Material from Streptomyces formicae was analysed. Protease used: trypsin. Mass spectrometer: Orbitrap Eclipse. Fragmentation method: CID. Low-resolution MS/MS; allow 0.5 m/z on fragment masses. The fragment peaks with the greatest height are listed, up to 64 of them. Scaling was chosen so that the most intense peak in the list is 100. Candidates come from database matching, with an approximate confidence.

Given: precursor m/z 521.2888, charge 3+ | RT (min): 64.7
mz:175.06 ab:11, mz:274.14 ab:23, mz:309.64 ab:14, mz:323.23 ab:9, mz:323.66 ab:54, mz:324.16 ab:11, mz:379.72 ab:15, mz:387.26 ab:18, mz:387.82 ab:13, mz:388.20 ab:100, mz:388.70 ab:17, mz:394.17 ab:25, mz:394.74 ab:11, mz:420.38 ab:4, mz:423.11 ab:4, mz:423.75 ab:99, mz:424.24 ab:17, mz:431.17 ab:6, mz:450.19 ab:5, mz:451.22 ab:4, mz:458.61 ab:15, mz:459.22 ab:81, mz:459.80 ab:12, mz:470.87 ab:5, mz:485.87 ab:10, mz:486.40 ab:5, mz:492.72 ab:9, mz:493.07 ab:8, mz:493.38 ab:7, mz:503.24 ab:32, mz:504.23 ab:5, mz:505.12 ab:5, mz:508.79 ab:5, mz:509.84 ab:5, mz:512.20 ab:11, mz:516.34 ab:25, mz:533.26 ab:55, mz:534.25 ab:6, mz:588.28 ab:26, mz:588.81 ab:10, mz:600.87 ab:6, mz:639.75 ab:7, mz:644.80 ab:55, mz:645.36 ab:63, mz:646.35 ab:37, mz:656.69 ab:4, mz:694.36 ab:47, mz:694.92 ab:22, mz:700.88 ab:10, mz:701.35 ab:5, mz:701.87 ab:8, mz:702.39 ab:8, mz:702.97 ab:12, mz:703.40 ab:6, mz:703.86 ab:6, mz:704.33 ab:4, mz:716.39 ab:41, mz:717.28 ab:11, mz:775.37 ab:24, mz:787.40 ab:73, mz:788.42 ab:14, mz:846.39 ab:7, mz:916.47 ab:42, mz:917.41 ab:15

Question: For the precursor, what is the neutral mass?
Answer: The calculation (m/z − 1.00728) × 3 returns 1560.845 Da.

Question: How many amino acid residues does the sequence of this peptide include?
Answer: 11 amino acid residues.

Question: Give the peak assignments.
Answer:
  175.06 y1
  274.14 y2
  387.26 y3
  516.34 y4
  645.36 y5
  323.66 y5++
  716.39 y6
  787.40 y7
  394.17 y7++
  916.47 y8
  533.26 b2
  775.37 b4
  388.20 b4++
  846.39 b5
  423.75 b5++
  588.28 b8++
  644.80 b9++
  694.36 b10++
  459.22 b6++ or y8++
  534.25 b2 isotope
  717.28 y6 isotope
  788.42 y7 isotope

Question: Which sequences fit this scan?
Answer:
1. (tmtpro)-NNLEAAEEIVR, 99%

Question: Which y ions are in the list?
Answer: y1, y2, y3, y4, y5, y6, y7 and y8.

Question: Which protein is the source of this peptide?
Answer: Ribonuclease E/G (J4032_29995, A0ABY3WR63), residues 992 to 1002 (shared; other genes: 1).

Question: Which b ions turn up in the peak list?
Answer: b2, b4, b5, b8, b9 and b10.

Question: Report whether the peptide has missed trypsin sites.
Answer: Zero.